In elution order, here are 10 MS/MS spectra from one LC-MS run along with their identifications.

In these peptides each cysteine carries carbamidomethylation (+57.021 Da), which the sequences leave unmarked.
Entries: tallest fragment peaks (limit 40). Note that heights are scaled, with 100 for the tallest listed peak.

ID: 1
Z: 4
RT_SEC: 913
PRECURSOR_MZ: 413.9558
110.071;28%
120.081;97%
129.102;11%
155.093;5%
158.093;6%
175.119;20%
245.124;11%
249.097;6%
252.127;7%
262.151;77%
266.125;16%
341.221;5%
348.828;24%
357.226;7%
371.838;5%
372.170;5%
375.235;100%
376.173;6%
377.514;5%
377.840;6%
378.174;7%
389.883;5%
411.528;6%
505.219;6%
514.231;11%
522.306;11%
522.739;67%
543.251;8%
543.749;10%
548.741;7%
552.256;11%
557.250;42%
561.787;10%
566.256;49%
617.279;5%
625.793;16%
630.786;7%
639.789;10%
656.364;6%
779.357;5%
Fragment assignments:
m/z 175.119: y1
m/z 262.151: y2
m/z 375.235: y3
m/z 522.306: y4
m/z 561.787: y10++
m/z 266.125: b2
m/z 522.739: b9++
m/z 348.828: b9+++
m/z 566.256: b10++
m/z 377.840: b10+++
m/z 639.789: b11++
m/z 158.093: y1-NH3
m/z 245.124: y2-NH3
m/z 357.226: y3-H2O
m/z 249.097: b2-NH3
m/z 376.173: b3-H2O
m/z 557.250: b10-H2O++
m/z 630.786: b11-H2O++
m/z 110.071: imm. H
m/z 120.081: imm. F
m/z 378.174: b10+++ isotope
Call: HQQHQRGGDSFLSR (secure)
Modifications: none
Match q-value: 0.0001

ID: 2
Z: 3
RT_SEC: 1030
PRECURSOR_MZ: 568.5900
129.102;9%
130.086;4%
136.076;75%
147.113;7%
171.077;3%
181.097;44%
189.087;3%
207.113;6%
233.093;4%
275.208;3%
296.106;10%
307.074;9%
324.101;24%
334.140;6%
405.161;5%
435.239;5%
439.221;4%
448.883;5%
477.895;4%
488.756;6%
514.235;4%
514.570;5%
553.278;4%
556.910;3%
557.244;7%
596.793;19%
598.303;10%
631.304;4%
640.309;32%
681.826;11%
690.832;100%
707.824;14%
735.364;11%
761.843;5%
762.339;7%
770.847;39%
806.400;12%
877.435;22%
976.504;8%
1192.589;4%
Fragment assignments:
m/z 147.113: y1
m/z 275.208: y2
m/z 435.239: y3
m/z 598.303: y4
m/z 735.364: y5
m/z 806.400: y6
m/z 877.435: y7
m/z 439.221: y7++
m/z 976.504: y8
m/z 488.756: y8++
m/z 553.278: y9++
m/z 1192.589: y10
m/z 596.793: y10++
m/z 640.309: y11++
m/z 690.832: y12++
m/z 770.847: y13++
m/z 514.235: y13+++
m/z 324.101: b2
m/z 129.102: y1-H2O
m/z 130.086: y1-NH3
m/z 631.304: y11-H2O++
m/z 681.826: y12-H2O++
m/z 761.843: y13-H2O++
m/z 762.339: y13-NH3++
m/z 296.106: a2
m/z 171.077: internal TS-H2O
m/z 189.087: internal TS
m/z 405.161: internal TSSE
m/z 136.076: imm. Y
m/z 514.570: y13+++ isotope
Call: YCTSSEVAAHYCKK (secure)
Modifications: only the fixed ones
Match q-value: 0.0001

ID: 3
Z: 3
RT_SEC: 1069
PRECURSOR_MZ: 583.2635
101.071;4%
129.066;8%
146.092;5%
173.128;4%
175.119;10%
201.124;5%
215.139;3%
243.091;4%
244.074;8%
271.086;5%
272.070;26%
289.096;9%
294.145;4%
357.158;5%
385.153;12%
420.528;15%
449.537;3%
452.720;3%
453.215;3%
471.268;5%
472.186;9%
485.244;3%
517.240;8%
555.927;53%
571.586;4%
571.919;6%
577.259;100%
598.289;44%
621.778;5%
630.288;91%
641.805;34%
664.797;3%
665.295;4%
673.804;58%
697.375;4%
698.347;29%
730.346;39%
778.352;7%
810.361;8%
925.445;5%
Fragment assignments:
m/z 175.119: y1
m/z 452.720: y7++
m/z 517.240: y8++
m/z 630.288: y10++
m/z 673.804: y11++
m/z 449.537: y11+++
m/z 730.346: y12++
m/z 810.361: y13++
m/z 289.096: b2
m/z 485.244: y8-CH4SO++
m/z 598.289: y10-CH4SO++
m/z 621.778: y10-NH3++
m/z 641.805: y11-CH4SO++
m/z 664.797: y11-H2O++
m/z 698.347: y12-CH4SO++
m/z 778.352: y13-CH4SO++
m/z 271.086: b2-H2O
m/z 272.070: b2-NH3
m/z 385.153: b3-NH3
m/z 472.186: b4-NH3
m/z 101.071: a1
m/z 577.259: prec-H2O+++
m/z 173.128: internal LS-CO
m/z 201.124: internal LS
m/z 453.215: y7++ isotope
m/z 665.295: y11-H2O++ isotope
Call: QCLSPEEM(ox)ERAPER (secure)
Modifications: oxidation on M8
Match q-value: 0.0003

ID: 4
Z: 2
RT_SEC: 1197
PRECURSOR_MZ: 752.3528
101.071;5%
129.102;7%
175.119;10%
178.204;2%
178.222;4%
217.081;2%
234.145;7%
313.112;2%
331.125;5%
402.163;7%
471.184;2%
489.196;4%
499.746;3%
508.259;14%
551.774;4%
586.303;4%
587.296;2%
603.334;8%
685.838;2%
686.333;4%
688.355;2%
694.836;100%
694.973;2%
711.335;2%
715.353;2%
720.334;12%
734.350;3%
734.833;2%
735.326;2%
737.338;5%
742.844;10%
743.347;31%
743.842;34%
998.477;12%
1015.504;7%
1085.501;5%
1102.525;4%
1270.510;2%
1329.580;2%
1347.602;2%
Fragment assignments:
m/z 175.119: y1
m/z 603.334: y6
m/z 1015.504: y9
m/z 508.259: y9++
m/z 1102.525: y10
m/z 551.774: y10++
m/z 587.296: y11++
m/z 694.836: y13++
m/z 331.125: b3
m/z 402.163: b4
m/z 489.196: b5
m/z 1329.580: b13
m/z 586.303: y6-NH3
m/z 715.353: y7-NH3
m/z 998.477: y9-NH3
m/z 499.746: y9-NH3++
m/z 1085.501: y10-NH3
m/z 685.838: y13-H2O++
m/z 686.333: y13-NH3++
m/z 313.112: b3-H2O
m/z 471.184: b5-H2O
m/z 743.347: prec-H2O++
m/z 743.842: prec-NH3++
m/z 101.071: imm. Q
Call: DSQASPWEGGASRR (probable)
Modifications: none
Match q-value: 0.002

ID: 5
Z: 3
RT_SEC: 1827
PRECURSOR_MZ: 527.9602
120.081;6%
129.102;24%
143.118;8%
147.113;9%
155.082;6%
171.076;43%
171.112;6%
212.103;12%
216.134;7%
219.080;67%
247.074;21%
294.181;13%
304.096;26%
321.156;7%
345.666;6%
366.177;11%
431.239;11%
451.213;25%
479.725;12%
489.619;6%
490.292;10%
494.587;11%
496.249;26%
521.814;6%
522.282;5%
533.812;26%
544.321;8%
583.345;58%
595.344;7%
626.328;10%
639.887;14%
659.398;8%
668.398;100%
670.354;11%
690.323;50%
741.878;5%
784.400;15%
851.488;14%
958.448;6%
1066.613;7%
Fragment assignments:
m/z 147.113: y1
m/z 294.181: y2
m/z 431.239: y3
m/z 544.321: y4
m/z 851.488: y7
m/z 490.292: y8++
m/z 1066.613: y9
m/z 533.812: y9++
m/z 583.345: y10++
m/z 639.887: y11++
m/z 668.398: y12++
m/z 489.619: y13+++
m/z 247.074: b2
m/z 304.096: b3
m/z 129.102: y1-H2O
m/z 659.398: y12-H2O++
m/z 219.080: a2
m/z 522.282: prec-NH3+++
m/z 143.118: internal GI-CO
m/z 171.112: internal GI
m/z 216.134: internal SK
m/z 120.081: imm. F
Call: DMGIVSKGHIIHFK (secure)
Modifications: none
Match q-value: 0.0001

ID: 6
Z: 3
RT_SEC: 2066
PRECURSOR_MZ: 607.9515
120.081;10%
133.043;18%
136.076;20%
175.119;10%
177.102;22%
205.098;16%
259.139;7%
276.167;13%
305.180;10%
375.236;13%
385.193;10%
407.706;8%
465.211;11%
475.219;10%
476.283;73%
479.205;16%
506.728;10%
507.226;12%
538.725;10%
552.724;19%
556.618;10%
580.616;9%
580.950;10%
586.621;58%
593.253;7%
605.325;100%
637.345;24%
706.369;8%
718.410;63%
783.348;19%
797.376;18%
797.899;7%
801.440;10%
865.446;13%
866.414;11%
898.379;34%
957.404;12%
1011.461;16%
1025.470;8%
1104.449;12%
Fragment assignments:
m/z 175.119: y1
m/z 276.167: y2
m/z 375.236: y3
m/z 476.283: y4
m/z 605.325: y5
m/z 718.410: y6
m/z 865.446: y7
m/z 1025.470: y8
m/z 593.253: y9++
m/z 637.345: b5
m/z 797.376: b6
m/z 957.404: b7
m/z 479.205: b7++
m/z 1104.449: b8
m/z 552.724: b8++
m/z 259.139: y2-NH3
m/z 801.440: y7-CH4SO
m/z 586.621: prec-CH4SO+++
m/z 120.081: imm. F
m/z 133.043: imm. C(cam)
m/z 136.076: imm. Y
Call: YGRFLCCM(ox)LETVTR (secure)
Modifications: oxidation on M8
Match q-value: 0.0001

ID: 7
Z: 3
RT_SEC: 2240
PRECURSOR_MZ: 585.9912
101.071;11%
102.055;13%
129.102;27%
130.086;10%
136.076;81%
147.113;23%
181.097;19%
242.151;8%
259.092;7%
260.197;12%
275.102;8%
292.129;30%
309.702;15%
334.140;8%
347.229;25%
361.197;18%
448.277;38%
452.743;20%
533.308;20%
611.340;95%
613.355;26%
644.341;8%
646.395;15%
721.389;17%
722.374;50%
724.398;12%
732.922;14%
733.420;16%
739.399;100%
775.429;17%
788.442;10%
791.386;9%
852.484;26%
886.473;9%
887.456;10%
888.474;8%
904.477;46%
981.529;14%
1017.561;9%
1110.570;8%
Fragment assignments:
m/z 147.113: y1
m/z 260.197: y2
m/z 347.229: y3
m/z 448.277: y4
m/z 611.340: y5
m/z 739.399: y6
m/z 852.484: y7
m/z 981.529: y8
m/z 1110.570: y9
m/z 732.922: y12++
m/z 292.129: b2
m/z 533.308: b4
m/z 646.395: b5
m/z 775.429: b6
m/z 904.477: b7
m/z 452.743: b7++
m/z 1017.561: b8
m/z 129.102: y1-H2O
m/z 130.086: y1-NH3
m/z 721.389: y6-H2O
m/z 722.374: y6-NH3
m/z 361.197: y6-H2O++
m/z 788.442: y13-NH3++
m/z 275.102: b2-NH3
m/z 886.473: b7-H2O
m/z 887.456: b7-NH3
m/z 242.151: internal IQ
m/z 259.092: internal EE
m/z 101.071: imm. Q
m/z 102.055: imm. E
m/z 136.076: imm. Y
m/z 733.420: y12++ isotope
m/z 888.474: b7-NH3 isotope
Call: YQKLIEEIQYTSIK (secure)
Modifications: none
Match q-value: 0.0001

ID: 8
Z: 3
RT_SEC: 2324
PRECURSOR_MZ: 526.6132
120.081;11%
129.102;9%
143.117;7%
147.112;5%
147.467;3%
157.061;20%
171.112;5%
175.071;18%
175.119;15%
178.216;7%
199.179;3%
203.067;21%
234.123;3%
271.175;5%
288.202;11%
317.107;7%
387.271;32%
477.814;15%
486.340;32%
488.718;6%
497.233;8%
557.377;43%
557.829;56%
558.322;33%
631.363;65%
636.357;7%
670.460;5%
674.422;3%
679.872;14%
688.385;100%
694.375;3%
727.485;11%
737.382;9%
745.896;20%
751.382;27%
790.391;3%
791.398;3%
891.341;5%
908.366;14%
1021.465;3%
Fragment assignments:
m/z 175.119: y1
m/z 288.202: y2
m/z 387.271: y3
m/z 486.340: y4
m/z 557.377: y5
m/z 670.460: y6
m/z 727.485: y7
m/z 477.814: y9++
m/z 557.829: y10++
m/z 631.363: y11++
m/z 688.385: y12++
m/z 745.896: y13++
m/z 203.067: b2
m/z 317.107: b3
m/z 908.366: b8
m/z 271.175: y2-NH3
m/z 679.872: y12-NH3++
m/z 737.382: y13-NH3++
m/z 891.341: b8-NH3
m/z 175.071: a2
m/z 143.117: internal GL-CO
m/z 171.112: internal GL
m/z 120.081: imm. F
m/z 558.322: y10++ isotope
Call: SDNFCRAGLAVVLR (secure)
Modifications: only the fixed ones
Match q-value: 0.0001

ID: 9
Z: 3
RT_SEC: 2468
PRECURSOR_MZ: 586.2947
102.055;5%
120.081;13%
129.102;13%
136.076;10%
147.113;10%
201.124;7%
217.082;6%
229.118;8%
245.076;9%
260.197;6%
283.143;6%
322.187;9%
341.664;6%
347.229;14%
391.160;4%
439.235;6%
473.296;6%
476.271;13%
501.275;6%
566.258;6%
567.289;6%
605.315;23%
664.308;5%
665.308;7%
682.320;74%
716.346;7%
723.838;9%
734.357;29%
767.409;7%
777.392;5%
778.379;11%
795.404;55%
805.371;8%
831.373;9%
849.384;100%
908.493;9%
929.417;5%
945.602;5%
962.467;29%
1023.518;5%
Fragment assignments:
m/z 147.113: y1
m/z 260.197: y2
m/z 347.229: y3
m/z 476.271: y4
m/z 605.315: y5
m/z 734.357: y6
m/z 849.384: y7
m/z 962.467: y8
m/z 439.235: b3
m/z 567.289: b4
m/z 682.320: b5
m/z 341.664: b5++
m/z 795.404: b6
m/z 908.493: b7
m/z 1023.518: b8
m/z 129.102: y1-H2O
m/z 716.346: y6-H2O
m/z 831.373: y7-H2O
m/z 664.308: b5-H2O
m/z 777.392: b6-H2O
m/z 778.379: b6-NH3
m/z 767.409: a6
m/z 201.124: internal SL
m/z 217.082: internal ES
m/z 229.118: internal DL
m/z 245.076: internal DE
m/z 391.160: internal FQD
m/z 102.055: imm. E
m/z 120.081: imm. F
m/z 136.076: imm. Y
Call: KYFQDLLDEEESLK (secure)
Modifications: none
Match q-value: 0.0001

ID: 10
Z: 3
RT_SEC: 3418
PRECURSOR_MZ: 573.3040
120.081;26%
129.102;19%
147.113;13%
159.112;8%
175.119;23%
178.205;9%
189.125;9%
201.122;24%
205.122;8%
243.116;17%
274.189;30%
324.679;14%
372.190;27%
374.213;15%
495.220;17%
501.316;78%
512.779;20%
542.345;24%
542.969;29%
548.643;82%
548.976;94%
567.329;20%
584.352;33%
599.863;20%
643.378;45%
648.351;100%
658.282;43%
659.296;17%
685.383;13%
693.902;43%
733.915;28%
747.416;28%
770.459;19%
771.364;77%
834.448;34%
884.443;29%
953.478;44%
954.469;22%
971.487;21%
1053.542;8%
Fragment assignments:
m/z 175.119: y1
m/z 274.189: y2
m/z 501.316: y4
m/z 648.351: y5
m/z 324.679: y5++
m/z 747.416: y6
m/z 374.213: y6++
m/z 834.448: y7
m/z 495.220: b4
m/z 658.282: b5
m/z 771.364: b6
m/z 884.443: b7
m/z 971.487: b8
m/z 584.352: y5-CH4SO
m/z 770.459: y7-CH4SO
m/z 953.478: b8-H2O
m/z 201.122: a2
m/z 659.296: b5 isotope
m/z 954.469: b8-H2O isotope
Call: DIEHYILSVM(ox)NIVR (secure)
Modifications: oxidation on M10
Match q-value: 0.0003

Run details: Synthetic tryptic peptides representing human proteins were made in pools of about 1,000 peptides and measured by LC-MS/MS. Runs differ by peptide pool and by fragmentation method (HCD, CID, ETD, EThCD), to build a spectral library for deep-learning spectrum prediction. For these measurements the instrument was Orbitrap Fusion ETD and fragmentation was done by HCD. Material: synthetic peptides.